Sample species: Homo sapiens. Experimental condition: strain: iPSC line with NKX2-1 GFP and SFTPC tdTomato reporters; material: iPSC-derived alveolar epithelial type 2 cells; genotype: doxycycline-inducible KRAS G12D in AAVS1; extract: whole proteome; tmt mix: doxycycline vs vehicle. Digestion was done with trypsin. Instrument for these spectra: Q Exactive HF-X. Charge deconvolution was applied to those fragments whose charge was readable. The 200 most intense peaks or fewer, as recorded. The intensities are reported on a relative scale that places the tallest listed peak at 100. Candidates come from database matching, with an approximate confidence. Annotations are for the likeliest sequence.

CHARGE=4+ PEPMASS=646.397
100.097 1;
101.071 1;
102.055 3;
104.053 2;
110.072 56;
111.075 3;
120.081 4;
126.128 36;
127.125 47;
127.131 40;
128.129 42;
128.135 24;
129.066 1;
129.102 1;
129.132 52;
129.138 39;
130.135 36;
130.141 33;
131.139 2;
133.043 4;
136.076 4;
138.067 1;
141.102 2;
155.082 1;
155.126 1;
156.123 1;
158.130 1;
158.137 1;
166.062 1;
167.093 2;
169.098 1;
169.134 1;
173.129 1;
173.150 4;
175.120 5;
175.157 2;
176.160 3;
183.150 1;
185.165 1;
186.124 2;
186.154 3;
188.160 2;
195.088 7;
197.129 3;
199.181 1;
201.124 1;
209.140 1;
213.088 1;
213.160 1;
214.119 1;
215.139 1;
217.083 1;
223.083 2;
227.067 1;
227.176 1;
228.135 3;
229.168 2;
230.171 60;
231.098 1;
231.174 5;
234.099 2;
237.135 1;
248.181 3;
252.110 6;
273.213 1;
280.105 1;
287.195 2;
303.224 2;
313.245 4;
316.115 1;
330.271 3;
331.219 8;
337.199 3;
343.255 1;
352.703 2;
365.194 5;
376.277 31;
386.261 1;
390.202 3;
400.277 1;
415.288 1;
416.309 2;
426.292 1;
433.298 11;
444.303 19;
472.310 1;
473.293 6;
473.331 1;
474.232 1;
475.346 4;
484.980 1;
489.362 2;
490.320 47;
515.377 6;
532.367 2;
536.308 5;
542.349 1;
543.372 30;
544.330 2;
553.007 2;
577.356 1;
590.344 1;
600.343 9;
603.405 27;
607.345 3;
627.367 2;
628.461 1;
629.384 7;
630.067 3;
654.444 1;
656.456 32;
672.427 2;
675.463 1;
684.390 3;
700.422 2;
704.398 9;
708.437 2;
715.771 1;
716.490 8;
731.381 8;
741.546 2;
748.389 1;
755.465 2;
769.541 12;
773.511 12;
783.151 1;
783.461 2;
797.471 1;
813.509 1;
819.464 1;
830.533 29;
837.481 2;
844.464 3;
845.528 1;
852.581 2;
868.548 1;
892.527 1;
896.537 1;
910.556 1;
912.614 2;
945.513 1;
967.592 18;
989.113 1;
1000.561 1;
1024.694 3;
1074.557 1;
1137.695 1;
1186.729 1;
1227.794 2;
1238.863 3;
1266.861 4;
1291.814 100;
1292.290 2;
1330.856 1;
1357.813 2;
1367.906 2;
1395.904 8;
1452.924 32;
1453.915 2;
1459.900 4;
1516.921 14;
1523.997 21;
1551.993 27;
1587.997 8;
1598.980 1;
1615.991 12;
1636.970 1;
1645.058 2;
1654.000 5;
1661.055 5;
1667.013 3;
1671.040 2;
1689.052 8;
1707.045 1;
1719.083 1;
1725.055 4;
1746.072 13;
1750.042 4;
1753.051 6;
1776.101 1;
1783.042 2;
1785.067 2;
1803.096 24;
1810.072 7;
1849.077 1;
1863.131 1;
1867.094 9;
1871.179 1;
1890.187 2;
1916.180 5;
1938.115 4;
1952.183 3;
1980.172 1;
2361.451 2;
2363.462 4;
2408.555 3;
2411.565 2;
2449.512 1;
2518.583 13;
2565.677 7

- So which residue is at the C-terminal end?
  Lysine (K)

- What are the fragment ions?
  imm(E) at 102.055, imm(M) at 104.053, imm(H) at 110.072, imm(H) iso1 at 111.075, reporter at 126.128, reporter at 127.125, reporter at 127.131, reporter at 128.129, reporter at 128.135, reporter at 129.132, reporter at 129.138, reporter at 130.135, reporter at 130.141, reporter at 131.139, internal-HG-CO at 167.093, internal-LV-CO at 185.165, internal-HG at 195.088, internal-LL-CO at 199.181, internal-VH-CO at 209.140, internal-LV at 213.160, internal-LL at 227.176, internal-IN at 228.135, intact tag at 230.171, intact tag iso1 at 231.174, internal-VH at 237.135, internal-HGG at 252.110, a1 at 303.224, b1 at 331.219, internal-HGGL at 365.194, y1 at 376.277, internal-GK(tmt) at 415.288, a2 at 416.309, b2-H2O at 426.292, b2 at 444.303, y2-H2O at 472.310, y2-NH3 at 473.293, y2 at 490.320, a3 at 515.377, b3 at 543.372, internal-GK(tmt)E at 544.330, y3 at 603.405, a4 at 628.461, b4 at 656.456, y4 at 716.490, a5 at 741.546, b5 at 769.541, y5 at 773.511, y6-NH3 at 813.509, y6 at 830.533, b6-CH4SO at 852.581, b13-H2O²⁺ at 896.537, y7 at 967.592, b8-CH4SO at 1266.861, b8 at 1330.856, b9-CH4SO at 1395.904, b10-CH4SO at 1452.924, b10-CH4SO iso1 at 1453.915, b9 at 1459.900, b10 at 1516.921, b11-CH4SO at 1551.993, a11 at 1587.997, b11 at 1615.991, y12 at 1667.013, b12-CH4SO at 1689.052, a12 at 1725.055, b13-CH4SO at 1746.072, y13-CH4SO at 1750.042, b12 at 1753.051, b14-CH4SO at 1803.096, b13 at 1810.072, b14-H2O at 1849.077, y14-CH4SO at 1863.131, b14 at 1867.094, b15-CH4SO at 1916.180, a15 at 1952.183, b15 at 1980.172

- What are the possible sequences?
  (tmt)-TLVLLM(ox)GK(tmt)EGVHGGLINK(tmt)
Reliability: 99%

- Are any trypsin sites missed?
  Number missed: 1, directly after K8.

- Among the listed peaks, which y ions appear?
  y1, y2, y3, y4, y5, y6, y7 and y12.

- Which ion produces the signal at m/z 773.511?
  The ion y5 gives the peak at m/z 773.511; it corresponds to the last 5 residues (GLINK), charge 1+.